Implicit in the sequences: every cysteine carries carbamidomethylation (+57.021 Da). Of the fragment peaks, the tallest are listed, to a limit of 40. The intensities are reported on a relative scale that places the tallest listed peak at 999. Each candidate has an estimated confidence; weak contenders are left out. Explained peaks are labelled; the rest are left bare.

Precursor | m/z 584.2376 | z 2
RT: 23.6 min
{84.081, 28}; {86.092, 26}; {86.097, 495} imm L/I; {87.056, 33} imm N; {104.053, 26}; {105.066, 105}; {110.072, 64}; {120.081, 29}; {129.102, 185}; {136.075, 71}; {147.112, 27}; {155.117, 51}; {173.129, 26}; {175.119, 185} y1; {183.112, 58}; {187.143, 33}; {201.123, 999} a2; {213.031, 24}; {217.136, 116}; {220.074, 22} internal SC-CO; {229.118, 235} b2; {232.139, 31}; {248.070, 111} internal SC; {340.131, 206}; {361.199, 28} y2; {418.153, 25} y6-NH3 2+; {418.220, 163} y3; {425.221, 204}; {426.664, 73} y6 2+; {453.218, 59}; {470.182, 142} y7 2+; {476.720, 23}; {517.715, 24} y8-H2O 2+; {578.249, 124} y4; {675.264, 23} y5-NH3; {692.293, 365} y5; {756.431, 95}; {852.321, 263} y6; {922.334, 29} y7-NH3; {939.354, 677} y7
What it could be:
1. DLSCNCGWR - almost certain
Formula: C46H70N16O16S2
Precursor error: +0.8 ppm
Protein match: Peptidase S1 domain-containing protein (NEZAVI_LOCUS10087, A0A9P0MQG5)
Organism: Nezara viridula

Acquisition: The biological material was derived from Nezara viridula. Sample details: material: salivary glands; sex and stage: mature female; extract: soluble protein extract, trypsin digest. Protease for the digest: trypsin. Measurements were performed with Q Exactive Plus as the instrument.